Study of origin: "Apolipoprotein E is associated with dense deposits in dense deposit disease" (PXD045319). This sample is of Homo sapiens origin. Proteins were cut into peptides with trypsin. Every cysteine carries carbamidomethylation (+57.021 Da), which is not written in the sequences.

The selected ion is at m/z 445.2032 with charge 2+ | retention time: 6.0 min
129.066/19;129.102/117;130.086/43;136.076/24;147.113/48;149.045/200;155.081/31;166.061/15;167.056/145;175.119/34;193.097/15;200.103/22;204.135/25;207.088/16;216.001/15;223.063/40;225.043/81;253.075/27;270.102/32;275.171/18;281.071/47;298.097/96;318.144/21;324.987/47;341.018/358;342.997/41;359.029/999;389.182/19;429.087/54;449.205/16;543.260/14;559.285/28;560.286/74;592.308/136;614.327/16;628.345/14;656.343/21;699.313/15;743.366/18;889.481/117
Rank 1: CHPGYAGK
Confidence: 0.90
Monoisotopic mass: 888.3912 Da; Intensity explained: 17%; Neutral mass: 888.392 Da; Order not shown by the fragments: C1-H2, P3-Y5
Interpreted peaks: y1 147.113, y2 204.135, y3 275.171, y6 592.308, b2 298.097, y1-H2O 129.102, y1-NH3 130.086, a2 270.102, imm Y 136.076